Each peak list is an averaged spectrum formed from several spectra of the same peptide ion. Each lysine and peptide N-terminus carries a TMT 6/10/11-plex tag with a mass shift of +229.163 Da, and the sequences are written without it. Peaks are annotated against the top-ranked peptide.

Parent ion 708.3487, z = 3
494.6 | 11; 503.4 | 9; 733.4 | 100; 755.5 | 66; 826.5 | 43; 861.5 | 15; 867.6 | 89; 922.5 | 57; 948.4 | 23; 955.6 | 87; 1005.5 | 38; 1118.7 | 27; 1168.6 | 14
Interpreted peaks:
y6: 733.4
y7: 861.5
y8: 948.4
y9: 1005.5
y9²⁺: 503.4
y10: 1168.6
b7: 755.5
b8: 826.5
b9: 955.6
b10: 1118.7
b16²⁺: 867.6
y9-H2O²⁺: 494.6
b17-H2O²⁺: 922.5
Interpretation: SPAGGGVAEYGSQSQQQSR, 90%
PTMs: only the fixed ones | Elemental formula: C84[13C]4H140N27[15N]O33 | Monoisotopic mass: 2122.0242 Da | Intensity explained: 100% | Bonds covered: 8 of 18 | Order not fixed by the main ion series: S1-V7, S14-Q16, Q17-R19

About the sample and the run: Taxon: Zea mays. Fragmentation type: CID. Fragments were measured at unit resolution, so match them within 0.5 m/z.